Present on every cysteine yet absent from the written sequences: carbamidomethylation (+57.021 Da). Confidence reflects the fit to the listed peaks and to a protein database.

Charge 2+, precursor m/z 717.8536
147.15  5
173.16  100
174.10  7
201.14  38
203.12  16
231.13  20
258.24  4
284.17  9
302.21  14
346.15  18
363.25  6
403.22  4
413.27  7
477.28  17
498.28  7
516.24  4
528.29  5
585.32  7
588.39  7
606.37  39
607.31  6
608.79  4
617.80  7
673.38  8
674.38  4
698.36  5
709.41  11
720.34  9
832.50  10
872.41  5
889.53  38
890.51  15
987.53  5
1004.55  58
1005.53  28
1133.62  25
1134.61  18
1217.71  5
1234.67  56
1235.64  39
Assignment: SITEDGLIENSEK
Match probability: 99%
Modified residues: none
Molecular formula: C59H99N15O26
Precursor error: +2.8 ppm
Explained intensity: 88%
Bond coverage: 9 of 12
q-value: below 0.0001
Explained peaks:
- y1, 147.15
- a2, 173.16
- b2, 201.14
- y2-H2O, 258.24
- b3-H2O, 284.17
- b3, 302.21
- y3-NH3, 346.15
- y3, 363.25
- a4, 403.22
- b4-H2O, 413.27
- y4, 477.28
- b5-H2O, 528.29
- b6-H2O, 585.32
- y5-H2O, 588.39
- y5, 606.37
- y5 M+1, 607.31
- y11-H2O++, 608.79
- y11++, 617.80
- b7-H2O, 698.36
- y7, 832.50
- y8-NH3, 872.41
- y8, 889.53
- y8 M+1, 890.51
- y9-NH3, 987.53
- y9, 1004.55
- y9 M+1, 1005.53
- y10, 1133.62
- y10 M+1, 1134.61
- y11-NH3, 1217.71
- y11, 1234.67
- y11 M+1, 1235.64

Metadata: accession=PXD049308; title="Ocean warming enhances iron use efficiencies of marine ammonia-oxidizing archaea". Source species: Nitrosopumilus maritimus SCM1. The sample: strain: SCM1; material: whole cells; medium: trace metal clean medium with 1 mM ammonia. The proteins had been digested by trypsin. The spectra were recorded on Orbitrap Fusion. Expect fragment mass errors of up to 0.5 m/z.